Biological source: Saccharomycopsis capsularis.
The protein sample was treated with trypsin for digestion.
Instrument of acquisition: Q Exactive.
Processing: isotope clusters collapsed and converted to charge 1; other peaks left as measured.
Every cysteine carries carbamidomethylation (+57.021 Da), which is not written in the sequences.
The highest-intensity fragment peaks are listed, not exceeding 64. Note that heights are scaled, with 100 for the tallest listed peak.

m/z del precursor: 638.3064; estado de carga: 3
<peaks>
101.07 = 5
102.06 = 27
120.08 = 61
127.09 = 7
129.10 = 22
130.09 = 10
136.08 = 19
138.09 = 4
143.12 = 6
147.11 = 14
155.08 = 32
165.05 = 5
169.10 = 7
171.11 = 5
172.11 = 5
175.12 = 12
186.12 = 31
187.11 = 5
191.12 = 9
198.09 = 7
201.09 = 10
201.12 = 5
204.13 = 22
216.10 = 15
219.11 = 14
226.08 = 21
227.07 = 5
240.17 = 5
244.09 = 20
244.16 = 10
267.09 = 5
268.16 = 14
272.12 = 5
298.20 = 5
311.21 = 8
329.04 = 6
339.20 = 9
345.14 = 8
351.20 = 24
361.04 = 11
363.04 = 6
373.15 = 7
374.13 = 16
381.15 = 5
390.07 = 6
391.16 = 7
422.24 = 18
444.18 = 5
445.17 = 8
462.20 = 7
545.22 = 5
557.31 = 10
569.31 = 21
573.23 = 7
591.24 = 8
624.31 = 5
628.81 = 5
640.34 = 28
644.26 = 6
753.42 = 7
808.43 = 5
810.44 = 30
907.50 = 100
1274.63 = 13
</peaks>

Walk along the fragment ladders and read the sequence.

The 3+ precursor ion, m/z 638.3064, has neutral mass 1911.897 Da.

y ladder, starting at 19.018 for water plus a proton, read from the C-terminus:
y1 147.11: +128.09 = K
y2 204.13: +57.02 = G
y3 351.20: +147.07 = F
y4 422.24: +71.04 = A
y5 569.31: +147.07 = F
y6 640.34: +71.03 = A
y7 753.42: +113.08 = L/I
y8 810.44: +57.02 = G
y9 907.50: +97.06 = P
Interval from the last y ion to the full peptide (MH+): 1005.40 = an unresolved gap

b series, read from the N-terminus, beginning at a proton (1.007):
b2 244.09: +243.08 = a gap consistent with D + Q, or E + N, or G + W
b3 391.16: +147.07 = F
b4 462.20: +71.04 = A
b5 591.24: +129.04 = E

Across the two ladders, b 591.24 to the complement of y 907.50: 415.17 = an unresolved gap

From these steps alone: [gap 243.08]FAE[gap 415.17]PGLAFAFGK. L stands for leucine or isoleucine, which have the same mass.

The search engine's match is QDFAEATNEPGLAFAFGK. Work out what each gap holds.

243.08 Da is QD, whose residues add up to 243.086.
415.17 Da is ATNE, whose residues add up to 415.170.
Whole peptide: calculated 1911.900 Da, measured 1911.897.

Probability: 99%
Fragment matches:
a1 101.07
imm. E 102.06
imm. F 120.08
int(PG-CO) 127.09
y1-H2O 129.10
y1-NH3 130.09
int(GL-CO) 143.12
y1 147.11
int(PG) 155.08
int(GL) 171.11
y2-H2O 186.12
y2-NH3 187.11
int(FA-CO) 191.12
int(AE) 201.09
y2 204.13
a2 216.10
int(FA) 219.11
b2-H2O 226.08
b2-NH3 227.07
b2 244.09
int(PGL) 268.16
int(AEA) 272.12
int(PGLA) 339.20
int(TNE) 345.14
y3 351.20
b3-H2O 373.15
b3-NH3 374.13
b3 391.16
y4 422.24
b4-H2O 444.18
b4-NH3 445.17
b4 462.20
int(PGLAFA) 557.31
y5 569.31
b5-H2O 573.23
b5 591.24
y6 640.34
b6-H2O 644.26
y7 753.42
y8 810.44
y9 907.50